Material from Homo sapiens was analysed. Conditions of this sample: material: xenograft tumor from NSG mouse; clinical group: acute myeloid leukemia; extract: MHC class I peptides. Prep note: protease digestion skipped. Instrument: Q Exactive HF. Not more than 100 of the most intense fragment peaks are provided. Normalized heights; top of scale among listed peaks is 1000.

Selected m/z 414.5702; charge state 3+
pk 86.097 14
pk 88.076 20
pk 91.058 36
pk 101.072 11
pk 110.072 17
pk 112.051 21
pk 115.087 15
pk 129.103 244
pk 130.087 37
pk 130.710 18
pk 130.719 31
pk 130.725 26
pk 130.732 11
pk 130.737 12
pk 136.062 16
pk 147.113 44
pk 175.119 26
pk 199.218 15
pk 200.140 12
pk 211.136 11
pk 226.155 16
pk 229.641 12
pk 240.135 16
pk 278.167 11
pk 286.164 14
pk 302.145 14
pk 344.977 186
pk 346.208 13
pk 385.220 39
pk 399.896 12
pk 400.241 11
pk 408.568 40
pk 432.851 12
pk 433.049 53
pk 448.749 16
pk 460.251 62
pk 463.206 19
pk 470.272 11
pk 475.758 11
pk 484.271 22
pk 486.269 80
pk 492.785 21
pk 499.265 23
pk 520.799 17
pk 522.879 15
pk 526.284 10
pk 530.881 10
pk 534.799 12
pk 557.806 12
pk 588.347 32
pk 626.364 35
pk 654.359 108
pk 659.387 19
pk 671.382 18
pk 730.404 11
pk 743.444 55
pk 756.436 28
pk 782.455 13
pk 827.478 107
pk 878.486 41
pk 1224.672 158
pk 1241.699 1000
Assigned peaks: 1241.699 -> parent | 129.103 -> y1-H2O | 654.359 -> b6 | 486.269 -> b4 | 460.251 -> y4 | 147.113 -> y1 | 878.486 -> b8-H2O | 408.568 -> parent-H2O+++ | 385.220 -> b3 | 130.087 -> y1-NH3 | 626.364 -> a6 | 588.347 -> y5 | 756.436 -> y7 | 484.271 -> b9++ | 659.387 -> y6 | 448.749 -> b8++ | 286.164 -> y5-NH3++ | 86.097 -> imm. L/I | 346.208 -> y3 | 782.455 -> b7 | 101.072 -> imm. Q | 475.758 -> b9-NH3++
Top hit: IRDTPAKNAQK, probability 99%
Modifications: none
Molecular formula: C52H92N18O17
Calculated mass: 1240.6888 Da
Error: -0.0 ppm
Source protein: Nucleophosmin (NPM1, P06748)
Position in protein: 196-206
Species: Homo sapiens
Stretches of unproven order: I1-D3